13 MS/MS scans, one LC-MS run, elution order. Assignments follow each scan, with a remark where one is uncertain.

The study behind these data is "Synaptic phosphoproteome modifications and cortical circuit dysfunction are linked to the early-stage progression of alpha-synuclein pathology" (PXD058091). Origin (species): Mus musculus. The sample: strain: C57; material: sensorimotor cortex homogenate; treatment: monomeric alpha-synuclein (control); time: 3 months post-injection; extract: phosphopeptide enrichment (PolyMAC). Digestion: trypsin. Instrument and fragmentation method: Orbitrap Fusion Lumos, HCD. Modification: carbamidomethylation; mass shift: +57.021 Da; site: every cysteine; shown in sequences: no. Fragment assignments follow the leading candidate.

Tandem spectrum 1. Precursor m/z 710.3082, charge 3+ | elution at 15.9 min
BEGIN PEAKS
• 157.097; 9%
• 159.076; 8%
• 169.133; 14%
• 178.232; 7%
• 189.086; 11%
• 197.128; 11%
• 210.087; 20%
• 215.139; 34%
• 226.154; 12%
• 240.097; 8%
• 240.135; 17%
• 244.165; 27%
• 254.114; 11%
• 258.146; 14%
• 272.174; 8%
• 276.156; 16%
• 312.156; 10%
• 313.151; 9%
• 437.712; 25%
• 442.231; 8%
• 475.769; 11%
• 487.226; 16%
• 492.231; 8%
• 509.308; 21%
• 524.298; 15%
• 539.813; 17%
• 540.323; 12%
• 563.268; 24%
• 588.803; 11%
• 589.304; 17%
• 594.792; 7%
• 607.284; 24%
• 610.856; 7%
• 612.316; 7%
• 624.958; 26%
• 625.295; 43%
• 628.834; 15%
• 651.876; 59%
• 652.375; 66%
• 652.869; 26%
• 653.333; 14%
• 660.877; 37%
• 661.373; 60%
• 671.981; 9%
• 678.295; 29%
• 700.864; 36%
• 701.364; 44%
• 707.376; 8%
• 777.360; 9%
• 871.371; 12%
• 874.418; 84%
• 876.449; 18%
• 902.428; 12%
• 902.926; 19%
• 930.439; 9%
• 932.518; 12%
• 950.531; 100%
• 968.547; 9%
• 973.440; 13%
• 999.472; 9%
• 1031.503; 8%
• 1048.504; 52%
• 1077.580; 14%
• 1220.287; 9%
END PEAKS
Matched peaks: y2 at 276.156 | y4 at 492.231 | y5 at 563.268 | y6 at 678.295 | y7 at 777.360 | y8 at 874.418 | y8 2+ at 437.712 | y11 2+ at 594.792 | y17 2+ at 902.428 | b2 at 159.076 | y2-H2O at 258.146 | y17 2+ 13C at 902.926
What it could be: {"ASS[Phospho]PSGKMDGEKPVDASEEK": "85%"}
Precursor mass error: -0.2 ppm
Intensity explained: 19%
Bond coverage: 9 of 19
Protein's organism: Mus musculus
Precursor neutral mass: 2127.903 Da

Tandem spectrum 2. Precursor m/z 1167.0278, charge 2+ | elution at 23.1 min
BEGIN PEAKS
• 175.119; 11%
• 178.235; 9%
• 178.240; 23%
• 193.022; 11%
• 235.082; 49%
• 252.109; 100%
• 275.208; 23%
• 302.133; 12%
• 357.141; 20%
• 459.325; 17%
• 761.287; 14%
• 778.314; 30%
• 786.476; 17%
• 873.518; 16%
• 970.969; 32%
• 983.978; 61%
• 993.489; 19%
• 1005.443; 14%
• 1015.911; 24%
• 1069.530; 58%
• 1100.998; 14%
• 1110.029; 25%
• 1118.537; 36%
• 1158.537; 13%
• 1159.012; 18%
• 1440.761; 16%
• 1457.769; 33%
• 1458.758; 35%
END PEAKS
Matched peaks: y2 at 275.208 | y4 at 459.325 | y9 at 786.476 | y10 at 873.518 | y16 at 1457.769 | b2 at 252.109 | y16-NH3 at 1440.761 | y23-H2O 2+ at 1100.998 | b2-NH3 at 235.082 | b8-H3PO4 at 778.314 | internal PGSD at 357.141
What it could be: {"NHPGSDTS[Phospho]PEAEASSGGGGVALKK": "65%", "NHPGS[Phospho]DTSPEAEASSGGGGVALKK": "15%", "NHPGSDT[Phospho]SPEAEASSGGGGVALKK": "5%"}
Protein's organism: Mus musculus
Precursor neutral mass: 2332.041 Da

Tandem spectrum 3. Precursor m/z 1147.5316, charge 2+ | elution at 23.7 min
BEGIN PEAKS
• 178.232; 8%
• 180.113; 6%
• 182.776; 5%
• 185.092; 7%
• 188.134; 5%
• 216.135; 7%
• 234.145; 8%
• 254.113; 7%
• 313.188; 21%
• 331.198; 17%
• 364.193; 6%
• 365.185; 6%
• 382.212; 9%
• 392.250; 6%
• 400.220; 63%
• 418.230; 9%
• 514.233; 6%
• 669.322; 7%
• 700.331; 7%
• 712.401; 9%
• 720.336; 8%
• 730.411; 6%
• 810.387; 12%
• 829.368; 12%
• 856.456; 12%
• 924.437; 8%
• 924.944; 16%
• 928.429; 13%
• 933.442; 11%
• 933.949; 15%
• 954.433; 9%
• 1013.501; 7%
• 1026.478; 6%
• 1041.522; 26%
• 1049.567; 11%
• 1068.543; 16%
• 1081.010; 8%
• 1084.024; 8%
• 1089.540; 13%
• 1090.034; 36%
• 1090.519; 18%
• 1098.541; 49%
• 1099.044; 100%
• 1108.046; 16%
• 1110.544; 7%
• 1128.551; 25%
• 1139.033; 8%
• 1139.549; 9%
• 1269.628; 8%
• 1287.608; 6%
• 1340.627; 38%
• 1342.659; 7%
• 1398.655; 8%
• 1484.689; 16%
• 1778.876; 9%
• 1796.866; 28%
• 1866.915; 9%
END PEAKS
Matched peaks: y2 at 234.145 | y3 at 331.198 | y9 at 954.433 | b2 at 185.092 | b6 at 700.331 | b7 at 829.368 | b8 at 928.429 | b9 at 1041.522 | b10 at 1128.551 | b12 at 1340.627 | b14 at 1484.689 | b17 at 1796.866 | y2-H2O at 216.135 | y3-H2O at 313.188 | y4-H3PO4 at 400.220 | y7-H3PO4 at 712.401 | y9-H3PO4 at 856.456 | y11-H3PO4 at 1068.543 | b10-H2O at 1110.544 | b17-H2O at 1778.876 | b18-H3PO4 2+ at 933.442 | parent-H3PO4 2+ at 1098.541 | b18-H3PO4 2+ 13C at 933.949 | parent-H3PO4 2+ 13C at 1099.044
What it could be: {"SPERTEEVLSPDGSPSKS[Phospho]PSK": "85%", "SPERTEEVLSPDGSPS[Phospho]KSPSK": "10%"}
Precursor mass error: +0.5 ppm
Intensity explained: 63%
Bond coverage: 11 of 20
Protein's organism: Mus musculus
Precursor neutral mass: 2293.049 Da

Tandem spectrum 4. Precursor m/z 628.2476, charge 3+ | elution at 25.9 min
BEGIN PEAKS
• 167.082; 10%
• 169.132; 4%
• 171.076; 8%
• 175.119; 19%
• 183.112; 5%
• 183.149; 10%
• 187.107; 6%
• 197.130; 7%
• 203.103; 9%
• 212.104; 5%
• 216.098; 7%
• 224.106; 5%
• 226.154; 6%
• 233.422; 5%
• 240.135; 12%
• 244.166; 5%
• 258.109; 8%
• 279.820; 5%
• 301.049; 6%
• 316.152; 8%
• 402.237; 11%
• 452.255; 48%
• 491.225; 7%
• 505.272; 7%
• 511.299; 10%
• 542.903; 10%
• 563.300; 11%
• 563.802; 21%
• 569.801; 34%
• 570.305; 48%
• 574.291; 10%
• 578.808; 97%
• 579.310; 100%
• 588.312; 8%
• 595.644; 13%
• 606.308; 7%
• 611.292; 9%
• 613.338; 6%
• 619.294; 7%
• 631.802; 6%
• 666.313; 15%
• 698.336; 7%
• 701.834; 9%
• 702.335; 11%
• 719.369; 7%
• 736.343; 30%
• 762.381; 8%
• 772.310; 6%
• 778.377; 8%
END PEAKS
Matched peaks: y1 at 175.119 | y5 at 505.272 | y8 2+ at 452.255 | y10 2+ at 574.291 | y11 2+ at 631.802 | b2 at 216.098 | y12-H3PO4 2+ at 666.313 | y13-H3PO4 2+ at 701.834 | y13-H3PO4 2+ 13C at 702.335
What it could be: {"NTS[Phospho]AS[Phospho]DEDERLSVGSR": "90%", "NT[Phospho]SAS[Phospho]DEDERLSVGSR": "5%"}
Precursor mass error: +3.5 ppm
Intensity explained: 19%
Bond coverage: 6 of 15
Precursor neutral mass: 1881.721 Da

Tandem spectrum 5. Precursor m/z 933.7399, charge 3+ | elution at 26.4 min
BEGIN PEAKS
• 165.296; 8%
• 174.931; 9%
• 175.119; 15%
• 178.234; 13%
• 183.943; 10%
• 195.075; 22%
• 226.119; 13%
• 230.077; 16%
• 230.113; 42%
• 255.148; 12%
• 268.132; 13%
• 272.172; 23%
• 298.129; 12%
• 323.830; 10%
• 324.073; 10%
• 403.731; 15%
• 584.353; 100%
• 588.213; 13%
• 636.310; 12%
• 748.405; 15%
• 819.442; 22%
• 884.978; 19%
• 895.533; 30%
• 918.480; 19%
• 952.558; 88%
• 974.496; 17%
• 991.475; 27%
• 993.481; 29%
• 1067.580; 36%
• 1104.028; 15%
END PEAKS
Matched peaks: y1 at 175.119 | y2 at 272.172 | y5 at 584.353 | y8 at 895.533 | y9 at 952.558 | y10 at 1067.580 | b2 at 230.113 | y2-NH3 at 255.148
What it could be: {"TQNSCM[Oxidation]EES[Phospho]PTAGDKDGPTLPSKPR": "55%", "TQNS[Phospho]CM[Oxidation]EESPTAGDKDGPTLPSKPR": "20%", "TQNSCM[Oxidation]EESPT[Phospho]AGDKDGPTLPSKPR": "15%"}
Protein's organism: Mus musculus
Precursor neutral mass: 2798.198 Da

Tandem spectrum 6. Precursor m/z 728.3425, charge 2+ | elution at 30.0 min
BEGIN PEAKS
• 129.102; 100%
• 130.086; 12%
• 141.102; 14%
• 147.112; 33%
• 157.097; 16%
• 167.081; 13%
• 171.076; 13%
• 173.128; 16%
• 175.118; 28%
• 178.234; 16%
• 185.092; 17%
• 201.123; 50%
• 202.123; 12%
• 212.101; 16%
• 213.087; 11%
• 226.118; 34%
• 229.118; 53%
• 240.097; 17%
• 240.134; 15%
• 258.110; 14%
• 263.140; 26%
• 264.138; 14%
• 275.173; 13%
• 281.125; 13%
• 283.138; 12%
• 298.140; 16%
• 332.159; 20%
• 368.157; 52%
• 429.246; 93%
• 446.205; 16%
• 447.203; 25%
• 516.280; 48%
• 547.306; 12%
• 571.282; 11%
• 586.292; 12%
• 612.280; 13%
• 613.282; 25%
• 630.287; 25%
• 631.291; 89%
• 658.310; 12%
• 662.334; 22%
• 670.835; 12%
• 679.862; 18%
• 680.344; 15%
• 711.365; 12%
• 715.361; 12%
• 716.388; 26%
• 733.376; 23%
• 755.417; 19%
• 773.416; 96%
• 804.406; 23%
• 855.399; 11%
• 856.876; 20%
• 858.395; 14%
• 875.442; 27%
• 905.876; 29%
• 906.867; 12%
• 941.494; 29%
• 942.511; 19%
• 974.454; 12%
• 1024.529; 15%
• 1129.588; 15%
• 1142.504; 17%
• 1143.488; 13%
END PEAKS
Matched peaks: y1 at 147.112 | y3 at 275.173 | y5 at 429.246 | y6 at 516.280 | y8 at 716.388 | y9 at 773.416 | b2 at 229.118 | y1-H2O at 129.102 | y1-NH3 at 130.086 | y9-H2O at 755.417 | y11-H3PO4 at 941.494 | y13-H3PO4 at 1129.588 | b3-H2O at 298.140 | a2 at 201.123 | internal PGG at 212.101 | internal PGGA at 283.138
What it could be: {"VESTS[Phospho]VGSISPGGAK": "80%", "VES[Phospho]TSVGSISPGGAK": "10%", "VEST[Phospho]SVGSISPGGAK": "5%"}
Protein's organism: Mus musculus
Precursor neutral mass: 1454.670 Da

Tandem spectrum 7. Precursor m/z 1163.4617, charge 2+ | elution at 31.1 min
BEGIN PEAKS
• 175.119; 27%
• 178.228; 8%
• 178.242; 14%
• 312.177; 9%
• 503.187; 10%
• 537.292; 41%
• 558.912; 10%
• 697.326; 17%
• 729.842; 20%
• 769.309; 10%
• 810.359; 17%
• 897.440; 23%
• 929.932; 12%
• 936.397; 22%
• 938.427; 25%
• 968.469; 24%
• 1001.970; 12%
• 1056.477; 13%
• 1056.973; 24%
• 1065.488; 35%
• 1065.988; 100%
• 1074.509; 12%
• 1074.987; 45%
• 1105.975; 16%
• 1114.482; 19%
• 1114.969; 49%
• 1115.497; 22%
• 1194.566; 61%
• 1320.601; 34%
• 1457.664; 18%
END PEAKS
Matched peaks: y1 at 175.119 | y2 at 312.177 | y4 at 537.292 | y5 at 697.326 | y7 at 897.440 | y8 at 968.469 | y10 at 1194.566 | y12-H3PO4 at 1320.601 | y13-H3PO4 at 1457.664 | y13-H2O 2+ at 769.309 | y17-H3PO4 2+ at 938.427 | b9-H3PO4 at 810.359 | parent-H3PO4 2+ at 1114.482
What it could be: {"AGGS[Phospho]PASYHGS[Phospho]PEASLCPQHR": "95%"}
Precursor mass error: +2.3 ppm
Intensity explained: 43%
Bond coverage: 7 of 20
Protein's organism: Mus musculus
Precursor neutral mass: 2324.909 Da

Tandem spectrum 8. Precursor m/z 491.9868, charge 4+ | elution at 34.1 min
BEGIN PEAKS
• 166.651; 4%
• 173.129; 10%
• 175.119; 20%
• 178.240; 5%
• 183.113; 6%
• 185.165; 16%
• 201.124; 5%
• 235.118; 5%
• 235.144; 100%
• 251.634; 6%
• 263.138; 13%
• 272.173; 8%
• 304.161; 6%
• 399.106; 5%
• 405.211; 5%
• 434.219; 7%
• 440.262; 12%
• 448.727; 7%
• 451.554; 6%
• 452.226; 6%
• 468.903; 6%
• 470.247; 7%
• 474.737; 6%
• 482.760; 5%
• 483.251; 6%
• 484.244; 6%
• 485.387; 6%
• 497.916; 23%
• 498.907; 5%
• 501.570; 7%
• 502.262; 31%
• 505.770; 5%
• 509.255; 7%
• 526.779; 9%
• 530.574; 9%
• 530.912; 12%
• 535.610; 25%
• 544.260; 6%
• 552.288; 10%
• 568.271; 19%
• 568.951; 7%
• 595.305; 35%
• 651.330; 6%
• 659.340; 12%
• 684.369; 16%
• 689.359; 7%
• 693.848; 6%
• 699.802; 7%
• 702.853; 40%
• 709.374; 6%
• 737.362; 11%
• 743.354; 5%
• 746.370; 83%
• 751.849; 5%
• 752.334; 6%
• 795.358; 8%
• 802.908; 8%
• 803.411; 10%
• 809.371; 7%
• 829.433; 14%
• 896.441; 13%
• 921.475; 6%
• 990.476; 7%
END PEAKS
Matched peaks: y1 at 175.119 | y2 at 304.161 | y3 at 405.211 | y4 at 502.262 | y4 2+ at 251.634 | y12 2+ at 751.849 | y12 3+ at 501.570 | y13 2+ at 795.358 | y13 3+ at 530.574 | y14 3+ at 568.271 | b2 at 263.138 | y6-H3PO4 at 684.369 | y8-H3PO4 at 896.441 | y8-H3PO4 2+ at 448.727 | y9-H3PO4 2+ at 526.779 | y10-H3PO4 2+ at 595.305 | y11-H3PO4 2+ at 659.340 | y12-H3PO4 2+ at 702.853 | y13-H3PO4 2+ at 746.370 | y14-H3PO4 2+ at 802.908 | a2 at 235.144 | internal LS-CO at 173.129 | internal LS-H2O at 183.113 | internal LS at 201.124 | internal SQHR at 509.255 | y13 3+ 13C at 530.912 | y14-H3PO4 2+ 13C at 803.411
What it could be: {"YVLSSQHRPDIS[Phospho]PTER": "99%"}
Precursor mass error: +1.4 ppm
Intensity explained: 64%
Bond coverage: 7 of 15
Protein's organism: Mus musculus
Precursor neutral mass: 1963.918 Da

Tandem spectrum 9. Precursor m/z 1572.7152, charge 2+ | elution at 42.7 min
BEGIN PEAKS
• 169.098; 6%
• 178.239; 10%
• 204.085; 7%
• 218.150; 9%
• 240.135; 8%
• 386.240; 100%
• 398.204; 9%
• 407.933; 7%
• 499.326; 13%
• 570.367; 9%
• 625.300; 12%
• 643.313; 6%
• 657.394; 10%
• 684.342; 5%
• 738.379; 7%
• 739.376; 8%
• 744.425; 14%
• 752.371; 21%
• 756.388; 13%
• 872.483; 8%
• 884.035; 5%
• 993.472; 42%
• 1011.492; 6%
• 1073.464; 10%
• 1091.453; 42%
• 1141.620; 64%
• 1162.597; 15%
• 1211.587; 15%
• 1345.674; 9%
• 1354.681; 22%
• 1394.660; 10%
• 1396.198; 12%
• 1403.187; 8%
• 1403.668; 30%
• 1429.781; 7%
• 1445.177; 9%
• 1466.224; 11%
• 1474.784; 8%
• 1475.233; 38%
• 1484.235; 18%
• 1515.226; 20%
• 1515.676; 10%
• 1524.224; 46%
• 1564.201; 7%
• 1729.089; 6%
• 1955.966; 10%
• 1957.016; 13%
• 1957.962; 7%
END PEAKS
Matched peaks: y2 at 218.150 | y4 at 386.240 | y5 at 499.326 | y6 at 570.367 | y7 at 657.394 | y8 at 744.425 | y9 at 872.483 | y12 at 1141.620 | y20 at 1955.966 | y28 2+ at 1403.187 | y28-NH3 2+ at 1394.660 | y29-NH3 2+ at 1445.177 | b11-H3PO4 at 1091.453 | parent-NH3 2+ at 1564.201 | internal PA at 169.098 | internal PAA at 240.135 | internal PATQ at 398.204
What it could be: {"S[Phospho]ATPATDGRAT[Phospho]PATEESTVPATQSSALPAAK": "30%", "S[Phospho]ATPATDGRATPATEES[Phospho]TVPATQSSALPAAK": "15%", "S[Phospho]ATPATDGRATPATEEST[Phospho]VPATQSSALPAAK": "10%", "S[Phospho]ATPATDGRATPAT[Phospho]EESTVPATQSSALPAAK": "10%"}
Precursor neutral mass: 3143.416 Da

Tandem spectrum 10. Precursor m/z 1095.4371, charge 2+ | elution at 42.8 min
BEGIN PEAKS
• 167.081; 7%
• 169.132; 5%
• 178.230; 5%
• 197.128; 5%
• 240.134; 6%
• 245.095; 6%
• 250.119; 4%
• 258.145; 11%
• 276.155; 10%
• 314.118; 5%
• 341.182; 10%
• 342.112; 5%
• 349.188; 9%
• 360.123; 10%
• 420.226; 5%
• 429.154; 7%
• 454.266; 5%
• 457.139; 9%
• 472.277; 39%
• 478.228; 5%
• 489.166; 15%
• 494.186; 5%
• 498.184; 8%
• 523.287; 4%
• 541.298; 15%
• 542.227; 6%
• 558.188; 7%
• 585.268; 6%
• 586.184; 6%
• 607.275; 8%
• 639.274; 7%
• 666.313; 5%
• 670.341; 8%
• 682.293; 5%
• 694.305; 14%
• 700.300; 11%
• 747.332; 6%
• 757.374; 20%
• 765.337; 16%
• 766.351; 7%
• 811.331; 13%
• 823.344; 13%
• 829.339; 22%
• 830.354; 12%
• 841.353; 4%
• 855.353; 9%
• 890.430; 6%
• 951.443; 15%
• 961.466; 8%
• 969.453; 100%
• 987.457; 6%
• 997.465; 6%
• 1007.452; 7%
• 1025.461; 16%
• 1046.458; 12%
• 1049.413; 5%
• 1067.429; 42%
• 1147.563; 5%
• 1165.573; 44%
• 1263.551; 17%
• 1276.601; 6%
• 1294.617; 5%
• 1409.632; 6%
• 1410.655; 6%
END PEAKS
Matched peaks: y2 at 276.155 | y4 at 472.277 | y5 at 639.274 | y7 at 855.353 | y9 at 1067.429 | y11 at 1263.551 | y2-H2O at 258.145 | y4-H2O at 454.266 | y5-H3PO4 at 541.298 | y6-H3PO4 at 670.341 | y7-H3PO4 at 757.374 | y9-H3PO4 at 969.453 | y9-H2O at 1049.413 | y11-H3PO4 at 1165.573 | y12-H3PO4 at 1294.617 | y13-H3PO4 at 1409.632 | b4-H3PO4 at 341.182 | b6-H3PO4 at 585.268 | b7-H3PO4 at 700.300 | b8-H3PO4 at 829.339 | b10-H3PO4 at 1025.461 | internal PV-CO at 169.132 | internal PV at 197.128 | internal PM[Oxidation] at 245.095 | internal PM[Oxidation]D at 360.123 | internal PM[Oxidation]DE at 489.166
What it could be: {"ASLS[Phospho]PM[Oxidation]DEPVPDSES[Phospho]PVEK": "90%", "AS[Phospho]LSPM[Oxidation]DEPVPDSES[Phospho]PVEK": "5%"}
Precursor mass error: +3.3 ppm
Intensity explained: 61%
Bond coverage: 6 of 18
Protein's organism: Mus musculus
Precursor neutral mass: 2188.860 Da

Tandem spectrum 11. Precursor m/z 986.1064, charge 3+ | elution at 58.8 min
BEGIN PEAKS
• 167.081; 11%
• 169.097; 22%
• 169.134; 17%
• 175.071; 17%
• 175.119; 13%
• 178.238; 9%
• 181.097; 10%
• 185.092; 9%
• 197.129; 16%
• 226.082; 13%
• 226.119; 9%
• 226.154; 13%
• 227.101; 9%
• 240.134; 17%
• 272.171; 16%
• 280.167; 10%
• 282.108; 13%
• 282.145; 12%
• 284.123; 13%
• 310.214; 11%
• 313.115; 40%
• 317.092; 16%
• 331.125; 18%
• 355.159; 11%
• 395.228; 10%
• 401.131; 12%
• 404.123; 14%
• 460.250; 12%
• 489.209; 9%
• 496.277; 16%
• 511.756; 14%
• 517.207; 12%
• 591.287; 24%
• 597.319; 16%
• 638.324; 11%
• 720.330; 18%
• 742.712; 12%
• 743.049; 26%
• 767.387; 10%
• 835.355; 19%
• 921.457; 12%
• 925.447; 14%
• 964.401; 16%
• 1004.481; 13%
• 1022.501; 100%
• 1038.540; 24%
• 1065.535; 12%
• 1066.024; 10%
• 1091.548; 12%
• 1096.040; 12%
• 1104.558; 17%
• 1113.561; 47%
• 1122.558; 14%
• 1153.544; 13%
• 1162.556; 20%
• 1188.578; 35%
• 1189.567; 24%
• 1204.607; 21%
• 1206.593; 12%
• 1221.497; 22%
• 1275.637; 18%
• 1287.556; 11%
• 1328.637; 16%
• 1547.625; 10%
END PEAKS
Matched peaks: y1 at 175.119 | y2 at 272.171 | y4 at 460.250 | y9 at 925.447 | y10 at 1022.501 | y10 2+ at 511.756 | b2 at 175.071 | y10-H2O at 1004.481 | y12-H3PO4 at 1188.578 | y23-H3PO4 2+ at 1162.556 | b3-H2O at 317.092 | b4-H2O at 404.123 | b5-H2O at 517.207 | internal PPS at 282.145 | internal SLPP at 395.228 | internal PPSLT at 496.277
What it could be: {"SSCSLPPSLTTSTLAS[Phospho]PS[Phospho]PPSSGHSTPR": "20%", "SSCSLPPSLTTS[Phospho]TLAS[Phospho]PSPPSSGHSTPR": "15%", "SSCSLPPSLTTST[Phospho]LAS[Phospho]PSPPSSGHSTPR": "10%", "SSCSLPPS[Phospho]LTTSTLAS[Phospho]PSPPSSGHSTPR": "10%"}
Precursor neutral mass: 2955.297 Da

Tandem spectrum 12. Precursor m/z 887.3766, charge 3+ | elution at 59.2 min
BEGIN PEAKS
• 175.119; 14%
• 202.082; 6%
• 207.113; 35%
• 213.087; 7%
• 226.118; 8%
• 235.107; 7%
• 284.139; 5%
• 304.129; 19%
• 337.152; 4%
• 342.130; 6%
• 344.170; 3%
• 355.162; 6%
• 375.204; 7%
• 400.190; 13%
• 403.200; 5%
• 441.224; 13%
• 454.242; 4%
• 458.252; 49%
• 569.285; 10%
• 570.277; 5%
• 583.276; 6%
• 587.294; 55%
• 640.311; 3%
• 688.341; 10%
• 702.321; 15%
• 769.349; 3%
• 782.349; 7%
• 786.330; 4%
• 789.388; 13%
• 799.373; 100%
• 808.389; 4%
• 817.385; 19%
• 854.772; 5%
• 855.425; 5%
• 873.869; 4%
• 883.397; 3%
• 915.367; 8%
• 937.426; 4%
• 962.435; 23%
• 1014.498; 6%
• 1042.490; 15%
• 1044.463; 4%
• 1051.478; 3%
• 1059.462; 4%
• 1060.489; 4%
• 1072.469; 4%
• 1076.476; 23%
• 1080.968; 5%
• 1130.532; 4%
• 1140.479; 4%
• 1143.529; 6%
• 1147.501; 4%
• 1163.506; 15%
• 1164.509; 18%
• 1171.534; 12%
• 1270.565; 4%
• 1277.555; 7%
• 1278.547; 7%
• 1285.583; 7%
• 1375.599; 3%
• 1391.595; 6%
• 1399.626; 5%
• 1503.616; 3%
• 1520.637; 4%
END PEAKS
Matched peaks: y1 at 175.119 | y3 at 458.252 | y4 at 587.294 | y5 at 702.321 | y6 at 799.373 | y6 2+ at 400.190 | y7 at 962.435 | y8 at 1076.476 | y9 at 1163.506 | y10 at 1277.555 | y11 at 1391.595 | y12 at 1520.637 | b2 at 235.107 | b7 at 915.367 | b9 at 1140.479 | y2-NH3 at 344.170 | y3-NH3 at 441.224 | y4-H2O at 569.285 | y6-NH3 at 782.349 | y8-NH3 at 1059.462 | y12-NH3 at 1503.616 | y19-H3PO4 2+ at 1164.509 | b3-H3PO4 at 304.129 | b4-H3PO4 at 403.200 | b6-H3PO4 at 688.341 | b7-H3PO4 at 817.385 | b9-H3PO4 at 1042.490 | b10-H3PO4 at 1171.534 | b11-H3PO4 at 1285.583 | b12-H3PO4 at 1399.626 | a2 at 207.113 | internal NS at 202.082 | internal PD at 213.087 | internal PQ at 226.118 | internal PW at 284.139 | internal EPQ-H2O at 337.152 | internal PDE at 342.130 | internal EPQ at 355.162 | y10 13C at 1278.547
What it could be: {"SFS[Phospho]VEREPQENNSNYPDEPWR": "99%"}
Precursor mass error: +3.9 ppm
Intensity explained: 83%
Bond coverage: 13 of 20
Protein's organism: Mus musculus
Precursor neutral mass: 2659.108 Da

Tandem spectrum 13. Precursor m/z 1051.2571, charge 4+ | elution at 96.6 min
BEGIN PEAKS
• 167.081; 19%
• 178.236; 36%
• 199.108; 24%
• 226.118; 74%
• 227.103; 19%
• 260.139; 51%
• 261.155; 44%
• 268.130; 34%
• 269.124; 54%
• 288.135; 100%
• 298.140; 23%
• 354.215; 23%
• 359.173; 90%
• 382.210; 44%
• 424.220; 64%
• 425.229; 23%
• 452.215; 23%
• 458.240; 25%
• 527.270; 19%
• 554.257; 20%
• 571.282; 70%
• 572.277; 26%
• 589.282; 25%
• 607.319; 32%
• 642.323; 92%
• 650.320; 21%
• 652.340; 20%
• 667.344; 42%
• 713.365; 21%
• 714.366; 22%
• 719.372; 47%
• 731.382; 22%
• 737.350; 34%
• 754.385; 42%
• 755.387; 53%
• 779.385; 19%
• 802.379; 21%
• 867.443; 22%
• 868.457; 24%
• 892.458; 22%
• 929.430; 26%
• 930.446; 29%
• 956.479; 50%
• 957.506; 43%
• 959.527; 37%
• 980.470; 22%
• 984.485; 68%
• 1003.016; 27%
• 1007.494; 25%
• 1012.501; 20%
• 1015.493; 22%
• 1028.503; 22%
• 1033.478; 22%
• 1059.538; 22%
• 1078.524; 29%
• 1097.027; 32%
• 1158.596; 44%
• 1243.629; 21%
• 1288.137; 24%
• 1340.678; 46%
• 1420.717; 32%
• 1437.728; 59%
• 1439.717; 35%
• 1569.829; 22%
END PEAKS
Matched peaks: y2 at 261.155 | y3 at 424.220 | y4 at 571.282 | y5 at 642.323 | y8 at 956.479 | y11 at 1243.629 | y12 at 1340.678 | y13 at 1437.728 | y13 2+ at 719.372 | b2 at 288.135 | b3 at 359.173 | b4 at 458.240 | b7 at 731.382 | y4-NH3 at 554.257 | y13-NH3 at 1420.717 | y14-NH3 2+ at 754.385 | y18-NH3 2+ at 984.485 | y20-NH3 2+ at 1097.027 | b5-H2O at 527.270 | b7-H2O at 713.365 | b9-H2O at 929.430 | b10-H2O at 1028.503 | a2 at 260.139 | internal PT at 199.108 | internal PQ at 226.118 | internal PE at 227.103 | internal PGN at 269.124 | internal PGNL at 382.210 | internal PQPE at 452.215 | internal PGNLPQ at 607.319
What it could be: {"TWAVSSVDTVLS[Phospho]PTSPGNLPQPESFSPPSSISNIAFYNK": "35%", "TWAVSSVDT[Phospho]VLSPTSPGNLPQPESFSPPSSISNIAFYNK": "15%", "TWAVSSVDTVLSPTS[Phospho]PGNLPQPESFSPPSSISNIAFYNK": "10%", "TWAVS[Phospho]SVDTVLSPTSPGNLPQPESFSPPSSISNIAFYNK": "10%"}
Precursor neutral mass: 4200.999 Da